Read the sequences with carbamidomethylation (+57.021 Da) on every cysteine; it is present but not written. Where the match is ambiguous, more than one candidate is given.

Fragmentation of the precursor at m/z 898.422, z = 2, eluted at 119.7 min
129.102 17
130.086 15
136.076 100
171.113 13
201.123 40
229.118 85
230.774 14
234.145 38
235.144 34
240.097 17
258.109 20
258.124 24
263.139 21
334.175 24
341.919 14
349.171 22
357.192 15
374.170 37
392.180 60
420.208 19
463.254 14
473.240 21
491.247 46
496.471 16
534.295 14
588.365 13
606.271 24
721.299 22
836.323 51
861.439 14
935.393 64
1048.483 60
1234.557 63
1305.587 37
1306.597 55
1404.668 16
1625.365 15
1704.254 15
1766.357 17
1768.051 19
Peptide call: EVYVAWLVDDDAADSK (almost certain)
Modifications: none
Elemental formula: C80H118N18O29
Share of listed intensity explained: 86%
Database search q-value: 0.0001
Precursor neutral mass: 1794.829 Da
Annotated peaks:
  129.102 y1-H2O
  130.086 y1-NH3
  136.076 immonium Y
  171.113 int. VA
  201.123 a2
  229.118 b2
  234.145 y2
  235.144 int. VY-CO
  258.109 int. DAA
  258.124 int. AW
  263.139 int. VY
  334.175 int. YVA
  349.171 y3
  357.192 int. VAW
  374.170 b3-H2O
  392.180 b3
  420.208 y4
  463.254 a4
  473.240 b4-H2O
  491.247 b4
  606.271 y6
  721.299 y7
  836.323 y8
  935.393 y9
  1048.483 y10
  1234.557 y11
  1305.587 b11
  1306.597 b11 isotope
  1404.668 y13

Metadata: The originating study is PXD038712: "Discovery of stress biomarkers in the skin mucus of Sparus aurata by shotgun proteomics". The sample was prepared from Sparus aurata. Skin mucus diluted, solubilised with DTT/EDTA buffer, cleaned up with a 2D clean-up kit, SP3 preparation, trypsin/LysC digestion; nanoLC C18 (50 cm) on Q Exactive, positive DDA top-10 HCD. The sample: material: skin mucus; treatment: hypoxia. Enzymatic digestion was performed using trypsin. Recorded on Q Exactive.